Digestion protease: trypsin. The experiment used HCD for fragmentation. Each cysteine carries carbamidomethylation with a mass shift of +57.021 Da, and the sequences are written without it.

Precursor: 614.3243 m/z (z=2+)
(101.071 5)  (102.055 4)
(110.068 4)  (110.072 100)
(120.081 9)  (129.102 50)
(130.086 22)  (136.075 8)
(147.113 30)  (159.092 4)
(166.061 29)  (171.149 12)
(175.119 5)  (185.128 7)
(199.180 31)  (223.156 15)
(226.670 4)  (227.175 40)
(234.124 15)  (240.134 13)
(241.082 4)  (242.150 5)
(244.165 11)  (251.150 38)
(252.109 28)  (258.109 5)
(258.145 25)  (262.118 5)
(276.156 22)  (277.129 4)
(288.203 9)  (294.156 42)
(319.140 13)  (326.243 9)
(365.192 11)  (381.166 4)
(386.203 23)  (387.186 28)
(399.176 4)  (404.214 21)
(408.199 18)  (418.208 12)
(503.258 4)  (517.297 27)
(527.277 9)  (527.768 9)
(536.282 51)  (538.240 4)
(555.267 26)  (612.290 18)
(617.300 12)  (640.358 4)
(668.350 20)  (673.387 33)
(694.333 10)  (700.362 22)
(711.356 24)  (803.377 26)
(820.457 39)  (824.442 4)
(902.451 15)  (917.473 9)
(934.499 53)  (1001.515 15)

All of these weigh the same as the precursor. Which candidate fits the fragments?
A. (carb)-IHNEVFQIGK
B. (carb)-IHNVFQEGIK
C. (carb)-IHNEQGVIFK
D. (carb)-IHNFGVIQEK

Result: D, (carb)-IHNFGVIQEK.

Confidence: probable
Peak annotations: 101.07 = imm(Q); 102.06 = imm(E); 110.07 = imm(H); 120.08 = imm(F); 129.10 = a1; 130.09 = y1-NH3; 147.11 = y1; 234.12 = int(NF-CO); 242.15 = int(IQ); 252.11 = int(HN); 258.11 = int(QE); 258.15 = y2-H2O; 262.12 = int(NF); 276.16 = y2; 294.16 = b2; 319.14 = int(NFG); 386.20 = y3-H2O; 387.19 = y3-NH3; 399.18 = int(HNF); 404.21 = y3; 408.20 = b3; 418.21 = int(NFGV); 517.30 = y4; 527.28 = y9-H2O++; 527.77 = y9-NH3++; 536.28 = y9++; 538.24 = b4-NH3; 555.27 = b4; 612.29 = b5; 673.39 = y6; 694.33 = b6-NH3; 711.36 = b6; 820.46 = y7; 824.44 = b7; 917.47 = y8-NH3; 934.50 = y8